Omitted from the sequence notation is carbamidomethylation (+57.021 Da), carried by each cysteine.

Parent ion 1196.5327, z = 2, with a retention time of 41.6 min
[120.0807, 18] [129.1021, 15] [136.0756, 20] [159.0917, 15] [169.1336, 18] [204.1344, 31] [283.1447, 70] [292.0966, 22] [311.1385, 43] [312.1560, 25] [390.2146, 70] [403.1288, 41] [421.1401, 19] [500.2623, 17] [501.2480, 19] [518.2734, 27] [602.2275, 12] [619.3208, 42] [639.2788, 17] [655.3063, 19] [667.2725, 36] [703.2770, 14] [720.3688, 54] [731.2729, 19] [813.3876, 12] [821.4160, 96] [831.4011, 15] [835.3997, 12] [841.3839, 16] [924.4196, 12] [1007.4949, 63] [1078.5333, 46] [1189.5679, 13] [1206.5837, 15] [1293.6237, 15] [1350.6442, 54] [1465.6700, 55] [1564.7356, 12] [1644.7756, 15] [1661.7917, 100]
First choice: FYESGM[Oxidation]PVDGSQAWTTTQWGK
Probability correct: 99%
Close rivals: n/a
Modified residues: oxidation on M6 | Formula: C107H150N26O35S | Calculated mass: 2391.0478 Da | Error: +1.3 ppm | Intensity explained: 88% | Backbone bonds with an ion: 15 of 20 | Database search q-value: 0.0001 | Residues whose order the peaks leave open: F1-Y2, E3-M6, G20-K21
Assignments: 120.0807 -> immonium F, 129.1021 -> y1-H2O, 136.0756 -> immonium Y, 159.0917 -> immonium W, 204.1344 -> y2, 283.1447 -> a2, 292.0966 -> internal SGM[Oxidation], 311.1385 -> b2, 312.1560 -> internal PVD, 390.2146 -> y3, 421.1401 -> internal ESGM[Oxidation], 500.2623 -> y4-H2O, 501.2480 -> y4-NH3, 518.2734 -> y4, 619.3208 -> y5, 667.2725 -> b6-CH4SO, 703.2770 -> a6, 720.3688 -> y6, 731.2729 -> b6, 821.4160 -> y7, 831.4011 -> y15²⁺, 924.4196 -> y17-H2O²⁺, 1007.4949 -> y8, 1078.5333 -> y9, 1189.5679 -> y10-NH3, 1206.5837 -> y10, 1293.6237 -> y11, 1350.6442 -> y12, 1465.6700 -> y13, 1564.7356 -> y14, 1644.7756 -> y15-NH3, 1661.7917 -> y15

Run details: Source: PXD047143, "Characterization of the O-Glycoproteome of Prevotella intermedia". The specimen is from Prevotella intermedia ATCC 25611 = DSM 20706. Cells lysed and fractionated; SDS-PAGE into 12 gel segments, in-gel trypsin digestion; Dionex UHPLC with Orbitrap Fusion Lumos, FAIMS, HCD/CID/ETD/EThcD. Recorded for this sample: strain: ATCC 25611. The proteins were cleaved with trypsin. These spectra were measured on Orbitrap Fusion Lumos.